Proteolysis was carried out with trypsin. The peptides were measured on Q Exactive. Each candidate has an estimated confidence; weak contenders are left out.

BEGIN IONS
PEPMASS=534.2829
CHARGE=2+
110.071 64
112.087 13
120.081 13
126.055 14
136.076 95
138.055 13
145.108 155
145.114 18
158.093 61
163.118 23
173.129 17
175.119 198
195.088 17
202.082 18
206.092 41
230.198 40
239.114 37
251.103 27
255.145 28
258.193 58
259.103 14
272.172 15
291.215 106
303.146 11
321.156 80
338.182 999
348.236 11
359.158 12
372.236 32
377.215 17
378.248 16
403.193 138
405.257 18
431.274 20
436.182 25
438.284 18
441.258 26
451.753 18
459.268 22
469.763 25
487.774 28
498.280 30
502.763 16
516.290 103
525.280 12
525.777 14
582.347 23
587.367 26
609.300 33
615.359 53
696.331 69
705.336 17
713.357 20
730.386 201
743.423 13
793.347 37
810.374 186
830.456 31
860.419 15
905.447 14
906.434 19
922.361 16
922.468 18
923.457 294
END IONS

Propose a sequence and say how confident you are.
(+144.10)-LNSGVDYR
Reliability: 99%

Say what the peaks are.
175.119 (y1), 338.182 (y2), 609.300 (y5), 696.331 (y6), 810.374 (y7), 258.193 (b1), 372.236 (b2), 459.268 (b3), 516.290 (b4), 615.359 (b5), 730.386 (b6), 158.093 (y1-NH3), 321.156 (y2-NH3), 436.182 (y3-NH3), 793.347 (y7-NH3), 441.258 (b3-H2O), 498.280 (b4-H2O), 713.357 (b6-NH3), 230.198 (a1), 431.274 (a3), 587.367 (a5), 525.280 (precursor-H2O 2+), 202.082 (NS internal), 259.103 (NSG internal), 359.158 (SGVD internal), 112.087 (immonium R-NH3), 136.076 (immonium Y), 145.108 (whole tag), 525.777 (precursor-H2O 2+ iso1)